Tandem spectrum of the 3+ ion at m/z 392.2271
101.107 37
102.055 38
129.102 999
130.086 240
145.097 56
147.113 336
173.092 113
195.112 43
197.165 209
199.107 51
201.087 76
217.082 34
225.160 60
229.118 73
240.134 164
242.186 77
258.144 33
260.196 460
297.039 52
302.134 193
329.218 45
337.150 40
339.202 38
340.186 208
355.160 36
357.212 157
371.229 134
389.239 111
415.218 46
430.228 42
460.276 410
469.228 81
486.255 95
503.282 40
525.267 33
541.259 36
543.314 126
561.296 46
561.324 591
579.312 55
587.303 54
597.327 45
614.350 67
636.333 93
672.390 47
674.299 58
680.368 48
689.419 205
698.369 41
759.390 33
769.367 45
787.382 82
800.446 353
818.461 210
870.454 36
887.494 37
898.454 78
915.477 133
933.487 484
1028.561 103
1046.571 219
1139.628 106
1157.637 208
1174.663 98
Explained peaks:
| m/z | ion |
|---|---|
| 147.11 | y1 +K |
| 260.20 | y2 +L |
| 389.24 | y3 +E |
| 460.28 | y4 +A |
| 561.32 | y5 +T |
| 689.42 | y6 +K |
| 818.46 | y7 +E |
| 933.49 | y8 +D |
| 1046.57 | y9 +I |
| 242.19 | b2 +KI |
| 357.21 | b3 +D |
| 486.26 | b4 +E |
| 614.35 | b5 +K |
| 915.48 | b8 +TAE |
| 1028.56 | b9 +L |
| 129.10 | y1-H2O |
| 130.09 | y1-NH3 |
| 371.23 | y3-H2O |
| 543.31 | y5-H2O |
| 672.39 | y6-NH3 |
| 800.45 | y7-H2O |
| 225.16 | b2-NH3 |
| 339.20 | b3-H2O |
| 340.19 | b3-NH3 |
| 469.23 | b4-NH3 |
| 597.33 | b5-NH3 |
| 698.37 | b6-NH3 |
| 898.45 | b8-NH3 |
| 101.11 | a1 |
| 329.22 | a3 |
| 1174.66 | p |
| 145.10 | internal-TA-CO |
| 173.09 | internal-TA |
| 201.09 | internal-AE |
| 229.12 | internal-ID |
| 240.13 | internal-EK-H2O |
| 258.14 | internal-EK |
| 302.13 | internal-TAE |
| 415.22 | internal-TAEL |
| 430.23 | internal-EKTA |
| 102.06 | immonium E |
Sequences that fit:
#1 KIDEKTAELK, secure, 99%
Theoretical neutral mass: 1173.6605 Da; Precursor mass error: -0.9 ppm; Bond coverage: 9 of 9; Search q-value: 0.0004; Measured neutral mass: 1173.659 Da

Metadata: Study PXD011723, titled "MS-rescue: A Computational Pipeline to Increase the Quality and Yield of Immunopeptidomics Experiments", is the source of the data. Sample origin: Homo sapiens. Keep in mind that nobody digested this sample with a protease before measuring it. Which instrument? Orbitrap Fusion Lumos.